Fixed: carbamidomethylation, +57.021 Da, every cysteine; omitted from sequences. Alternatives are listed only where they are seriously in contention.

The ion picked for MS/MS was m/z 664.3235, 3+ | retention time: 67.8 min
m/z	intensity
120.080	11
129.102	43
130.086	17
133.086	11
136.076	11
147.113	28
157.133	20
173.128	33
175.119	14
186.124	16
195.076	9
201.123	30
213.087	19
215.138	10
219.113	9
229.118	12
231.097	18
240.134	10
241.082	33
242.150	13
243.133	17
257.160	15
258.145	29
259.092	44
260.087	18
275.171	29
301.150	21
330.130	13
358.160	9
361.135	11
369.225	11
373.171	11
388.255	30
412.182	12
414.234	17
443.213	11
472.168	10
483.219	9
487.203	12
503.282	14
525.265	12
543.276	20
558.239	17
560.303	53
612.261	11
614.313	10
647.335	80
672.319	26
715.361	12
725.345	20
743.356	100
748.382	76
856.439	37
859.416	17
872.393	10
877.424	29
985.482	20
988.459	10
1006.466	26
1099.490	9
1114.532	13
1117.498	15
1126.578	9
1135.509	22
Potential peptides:
1) GKDIEEAIEEETSGDLQK: very strong
Monoisotopic mass: 1989.9379 Da; Matched intensity: 83%; Protein: Annexin A13 (ANXA13, P27216); Residues: 217-234; Organism: Homo sapiens; Order not fixed by the main ion series: G1-K2
Annotation:
120.080	11	?
129.102	43	y1-H2O
130.086	17	y1-NH3
133.086	11	?
136.076	11	?
147.113	28	y1
157.133	20	?
173.128	33	?
175.119	14	?
186.124	16	b2
195.076	9	?
201.123	30	DI-CO internal
213.087	19	ET-H2O internal
215.138	10	IE-CO internal
219.113	9	?
229.118	12	DI internal
231.097	18	ET internal
240.134	10	?
241.082	33	EE-H2O internal
242.150	13	LQ internal
243.133	17	IE internal
257.160	15	y2-H2O
258.145	29	y2-NH3
259.092	44	EE internal
260.087	18	SGD internal
275.171	29	y2
301.150	21	b3
330.130	13	EEA internal
358.160	9	DIE internal
361.135	11	TSGD internal
369.225	11	?
373.171	11	SGDL internal
388.255	30	y3
412.182	12	?
414.234	17	b4
443.213	11	IEEA internal
472.168	10	?
483.219	9	?
487.203	12	DIEE internal
503.282	14	y4
525.265	12	b5-H2O
543.276	20	b5
558.239	17	?
560.303	53	y5
612.261	11	?
614.313	10	?
647.335	80	y6
672.319	26	b6
715.361	12	a7
725.345	20	b7-H2O
743.356	100	b7
748.382	76	y7
856.439	37	b8
859.416	17	y8-H2O
872.393	10	?
877.424	29	y8
985.482	20	b9
988.459	10	y9-H2O
1006.466	26	y9
1099.490	9	?
1114.532	13	b10
1117.498	15	y10-H2O
1126.578	9	?
1135.509	22	y10

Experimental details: The sample derives from Homo sapiens. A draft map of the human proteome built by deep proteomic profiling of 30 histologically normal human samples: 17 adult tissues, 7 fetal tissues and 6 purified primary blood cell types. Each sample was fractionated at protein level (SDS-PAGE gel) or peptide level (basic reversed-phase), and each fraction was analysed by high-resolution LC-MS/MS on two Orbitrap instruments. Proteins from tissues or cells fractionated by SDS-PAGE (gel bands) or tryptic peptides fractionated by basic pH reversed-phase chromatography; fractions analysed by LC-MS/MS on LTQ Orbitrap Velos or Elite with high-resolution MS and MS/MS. Recorded for this sample: clinical group: histologically normal; time: adult; material: gallbladder; extract: basic reversed-phase peptide fractionation; method: basic reversed-phase fractionation, LTQ Orbitrap Elite; fraction: 12. Fragmented by HCD.